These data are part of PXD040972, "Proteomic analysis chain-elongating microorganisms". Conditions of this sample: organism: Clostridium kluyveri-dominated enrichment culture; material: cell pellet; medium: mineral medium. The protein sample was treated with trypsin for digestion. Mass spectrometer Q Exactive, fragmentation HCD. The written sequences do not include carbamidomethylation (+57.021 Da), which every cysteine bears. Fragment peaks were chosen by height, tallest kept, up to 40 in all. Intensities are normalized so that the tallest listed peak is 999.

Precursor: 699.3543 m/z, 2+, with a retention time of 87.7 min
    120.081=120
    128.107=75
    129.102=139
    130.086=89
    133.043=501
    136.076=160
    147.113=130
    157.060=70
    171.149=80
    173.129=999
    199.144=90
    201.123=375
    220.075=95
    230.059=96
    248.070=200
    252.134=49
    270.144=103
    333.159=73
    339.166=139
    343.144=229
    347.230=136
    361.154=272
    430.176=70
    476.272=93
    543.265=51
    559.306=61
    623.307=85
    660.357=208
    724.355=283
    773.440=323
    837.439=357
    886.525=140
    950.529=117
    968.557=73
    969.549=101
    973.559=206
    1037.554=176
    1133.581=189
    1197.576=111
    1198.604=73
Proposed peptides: {"SICSIITM[Oxidation]ESLK": "99%"}
Modified residues: oxidation on M8
Elemental formula: C58H104N14O21S2
Calculated monoisotopic mass: 1396.6942 Da
Precursor error: -0.1 ppm
Cleavages seen: 9 of 11
Precursor neutral mass: 1396.694 Da
Order not shown by the fragments: S1-I2, S10-L11
Labelled peaks:
    120.081=120 [unknown]
    128.107=75 [unknown]
    129.102=139 [y1-H2O]
    130.086=89 [y1-NH3]
    133.043=501 [imm. C(cam)]
    136.076=160 [unknown]
    147.113=130 [y1]
    157.060=70 [unknown]
    171.149=80 [unknown]
    173.129=999 [a2]
    199.144=90 [unknown]
    201.123=375 [b2]
    220.075=95 [internal-CS-CO]
    230.059=96 [internal-CS-H2O]
    248.070=200 [internal-CS]
    252.134=49 [unknown]
    270.144=103 [unknown]
    333.159=73 [a3]
    339.166=139 [unknown]
    343.144=229 [b3-H2O]
    347.230=136 [y3]
    361.154=272 [b3]
    430.176=70 [b4-H2O]
    476.272=93 [y4]
    543.265=51 [b5-H2O]
    559.306=61 [y5-CH4SO]
    623.307=85 [y5]
    660.357=208 [y6-CH4SO]
    724.355=283 [y6]
    773.440=323 [y7-CH4SO]
    837.439=357 [y7]
    886.525=140 [y8-CH4SO]
    950.529=117 [y8]
    968.557=73 [unknown]
    969.549=101 [unknown]
    973.559=206 [y9-CH4SO]
    1037.554=176 [y9]
    1133.581=189 [y10-CH4SO]
    1197.576=111 [y10]
    1198.604=73 [unknown]